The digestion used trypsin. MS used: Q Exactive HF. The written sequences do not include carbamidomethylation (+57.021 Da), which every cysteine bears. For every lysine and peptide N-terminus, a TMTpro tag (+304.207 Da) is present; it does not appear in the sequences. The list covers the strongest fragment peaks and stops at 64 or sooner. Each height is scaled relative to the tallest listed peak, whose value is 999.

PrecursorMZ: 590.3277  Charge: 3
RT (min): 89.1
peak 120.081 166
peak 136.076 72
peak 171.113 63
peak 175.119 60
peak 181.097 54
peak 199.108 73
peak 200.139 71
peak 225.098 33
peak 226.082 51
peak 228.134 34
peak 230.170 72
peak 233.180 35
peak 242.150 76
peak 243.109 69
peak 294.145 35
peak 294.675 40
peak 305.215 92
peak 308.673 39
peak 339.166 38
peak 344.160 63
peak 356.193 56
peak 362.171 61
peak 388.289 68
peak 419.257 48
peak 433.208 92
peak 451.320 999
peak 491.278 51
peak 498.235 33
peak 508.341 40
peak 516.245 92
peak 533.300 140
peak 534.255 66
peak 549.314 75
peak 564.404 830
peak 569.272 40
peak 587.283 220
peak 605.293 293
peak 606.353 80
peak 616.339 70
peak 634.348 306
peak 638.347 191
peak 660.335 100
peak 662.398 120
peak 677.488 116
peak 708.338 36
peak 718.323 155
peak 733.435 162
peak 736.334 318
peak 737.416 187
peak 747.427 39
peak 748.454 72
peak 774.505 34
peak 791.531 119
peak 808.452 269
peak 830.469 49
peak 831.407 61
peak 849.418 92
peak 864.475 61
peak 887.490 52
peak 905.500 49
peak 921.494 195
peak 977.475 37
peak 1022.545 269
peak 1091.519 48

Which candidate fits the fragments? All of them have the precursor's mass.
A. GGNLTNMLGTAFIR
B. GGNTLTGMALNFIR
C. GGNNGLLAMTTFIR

Answer: B
b and y ions matched: 5 for A, 12 for B and 3 for C.

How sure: 99%
Annotation: b4 = 634.348; y9 = 1022.545; y8 = 921.494; immonium F = 120.081; y6 = 733.435; b3 = 533.300; y5 = 662.398; cleaved tag = 305.215; a4 = 606.353; y4 = 549.314; b4-H2O = 616.339; y7 = 864.475; y1 = 175.119; b7-H2O = 887.490; b7 = 905.500; b6-H2O = 830.469; b2 = 419.257; b5 = 747.427